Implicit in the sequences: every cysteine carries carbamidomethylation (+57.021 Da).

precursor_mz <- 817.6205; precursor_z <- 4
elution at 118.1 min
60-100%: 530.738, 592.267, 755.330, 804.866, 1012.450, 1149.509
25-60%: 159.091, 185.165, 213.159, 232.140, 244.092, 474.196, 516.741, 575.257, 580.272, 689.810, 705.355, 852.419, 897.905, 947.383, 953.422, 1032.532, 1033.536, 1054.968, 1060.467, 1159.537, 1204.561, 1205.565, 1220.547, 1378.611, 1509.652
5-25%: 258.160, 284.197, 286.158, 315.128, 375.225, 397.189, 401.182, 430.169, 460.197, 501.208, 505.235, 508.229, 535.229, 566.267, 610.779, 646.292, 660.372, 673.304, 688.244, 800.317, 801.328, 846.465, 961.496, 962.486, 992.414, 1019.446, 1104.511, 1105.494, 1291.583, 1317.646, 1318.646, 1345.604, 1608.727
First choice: MKHECGGFLVADQWVMSAAHCFLSGSEGR - secure, 99%
Modifications: only the fixed ones
Formula: C140H211N41O42S4
Theoretical neutral mass: 3266.4518 Da
Error: +0.3 ppm
Backbone bonds with an ion: 19 of 28
Source protein: trypsin (LOC101448046, M4V2E4)
Location: 12-40
Neutral mass: 3266.453 Da
Annotated peaks: y2 (232.140), y5 (505.235), y6 (592.267), y7 (705.355), y8 (852.419), y9 (1012.450), y10 (1149.509), y10++ (575.257), y11 (1220.547), y11++ (610.779), y12 (1291.583), y12++ (646.292), y13 (1378.611), y13++ (689.810), y14 (1509.652), y14++ (755.330), y15 (1608.727), y15++ (804.866), y16++ (897.905), y18++ (1019.446), y19++ (1054.968), b7 (800.317), b8 (947.383), b8++ (474.196), b9 (1060.467), b9++ (530.738), b10 (1159.537), b10++ (580.272), b12 (1345.604), b12++ (673.304), y17-NH3++ (953.422), b4-H2O (508.229), int. LV-CO (185.165), int. LV (213.159), int. DQ (244.092), int. LVA (284.197), int. ADQ (315.128), int. DQW (430.169), int. ADQW (501.208), Imm-W (159.091)

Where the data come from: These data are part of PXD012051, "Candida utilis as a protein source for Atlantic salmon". Sampled organism(s): Salmo salar. Sample conditions: material: blood plasma. Protease for the digest: trypsin. Instrument: Q Exactive.